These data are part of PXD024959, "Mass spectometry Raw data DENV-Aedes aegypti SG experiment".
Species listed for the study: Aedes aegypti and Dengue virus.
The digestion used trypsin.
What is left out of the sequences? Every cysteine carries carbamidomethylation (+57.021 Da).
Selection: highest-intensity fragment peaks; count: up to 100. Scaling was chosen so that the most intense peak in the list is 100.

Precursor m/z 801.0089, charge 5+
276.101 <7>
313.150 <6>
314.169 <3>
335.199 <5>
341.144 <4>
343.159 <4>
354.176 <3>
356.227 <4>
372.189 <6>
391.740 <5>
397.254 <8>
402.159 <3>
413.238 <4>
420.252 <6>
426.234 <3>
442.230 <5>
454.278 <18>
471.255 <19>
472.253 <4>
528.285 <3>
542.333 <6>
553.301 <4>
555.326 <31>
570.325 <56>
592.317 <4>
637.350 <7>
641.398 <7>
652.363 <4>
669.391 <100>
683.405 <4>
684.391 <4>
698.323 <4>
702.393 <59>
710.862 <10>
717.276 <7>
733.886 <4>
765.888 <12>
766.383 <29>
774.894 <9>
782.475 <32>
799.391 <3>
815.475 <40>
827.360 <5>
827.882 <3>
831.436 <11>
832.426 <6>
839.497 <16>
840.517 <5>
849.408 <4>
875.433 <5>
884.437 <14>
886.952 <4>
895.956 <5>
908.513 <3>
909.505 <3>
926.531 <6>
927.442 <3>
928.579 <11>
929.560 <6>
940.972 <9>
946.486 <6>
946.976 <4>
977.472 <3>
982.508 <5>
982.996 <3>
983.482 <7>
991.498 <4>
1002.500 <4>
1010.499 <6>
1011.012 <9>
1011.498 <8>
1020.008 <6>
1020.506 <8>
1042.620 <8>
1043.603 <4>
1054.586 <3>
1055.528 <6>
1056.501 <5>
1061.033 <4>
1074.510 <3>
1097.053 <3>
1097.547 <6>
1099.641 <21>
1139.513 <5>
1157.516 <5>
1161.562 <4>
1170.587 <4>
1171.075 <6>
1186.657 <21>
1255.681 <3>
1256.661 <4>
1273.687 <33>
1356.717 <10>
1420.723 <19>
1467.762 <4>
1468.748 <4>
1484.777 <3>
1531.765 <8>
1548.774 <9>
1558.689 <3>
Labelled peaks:
m/z 397.254: y3 +HLK
m/z 454.278: y4 +G
m/z 555.326: y5 +T
m/z 702.393: y6 +F
m/z 815.475: y7 +L
m/z 1099.641: y10 +GNL
m/z 1186.657: y11 +S
m/z 1273.687: y12 +S
m/z 637.350: y12++
m/z 1420.723: y13 +M[Oxidation]
m/z 710.862: y13++
m/z 1548.774: y14 +Q
m/z 774.894: y14++
m/z 831.436: y15++ +I
m/z 895.956: y16++ +E
m/z 946.486: y17++ +T
m/z 1010.499: y19++ +GA
m/z 1061.033: y20++ +T
m/z 372.189: b3 +KQD
m/z 471.255: b4 +V
m/z 570.325: b5 +V
m/z 669.391: b6 +V
m/z 335.199: b6++
m/z 782.475: b7 +L
m/z 391.740: b7++
m/z 839.497: b8 +G
m/z 420.252: b8++
m/z 926.531: b9 +S
m/z 1054.586: b10 +Q
m/z 592.317: b11++ +E
m/z 884.437: b17++
m/z 940.972: b18++ +L
m/z 991.498: b19++ +T
m/z 1020.008: b20++ +G
m/z 1055.528: b21++ +A
m/z 1170.587: b23++ +TE
m/z 684.391: y6-H2O
m/z 1255.681: y12-H2O
m/z 1256.661: y12-NH3
m/z 1356.717: y13-CH4SO
m/z 1484.777: y14-CH4SO
m/z 1531.765: y14-NH3
m/z 765.888: y14-H2O++
m/z 766.383: y14-NH3++
m/z 886.952: y16-H2O++
m/z 354.176: b3-H2O
m/z 553.301: b5-NH3
m/z 652.363: b6-NH3
m/z 908.513: b9-H2O
m/z 909.505: b9-NH3
m/z 875.433: b17-H2O++
m/z 982.508: b19-H2O++
m/z 982.996: b19-NH3++
m/z 1011.012: b20-H2O++
m/z 1011.498: b20-NH3++
m/z 1097.053: b22-H2O++
m/z 1097.547: b22-NH3++
m/z 1161.562: b23-H2O++
m/z 542.333: a5
m/z 641.398: a6
m/z 276.101: int. QM[Oxidation]
m/z 314.169: int. DVV
m/z 343.159: int. QDV
m/z 402.159: int. GSQE
m/z 413.238: int. DVVV
m/z 442.230: int. QDVV
m/z 1020.506: b20++ iso1
Assignment: KQDVVVLGSQEGAM[Oxidation]HTALTGATEIQM[Oxidation]SSGNLLFTGHLK (very weak, 30%); else KQDVVVLGSQEGAM[Oxidation]HTALTGATEIQM[Oxidation]SSGNILFTGHLK (very weak, 30%); else KQDVVVIGSQEGAM[Oxidation]HTALTGATEIQM[Oxidation]SSGNLLFTGHLK (very weak, 30%)
These differ only by I and L, which have the same mass.
Measured neutral mass: 4000.008 Da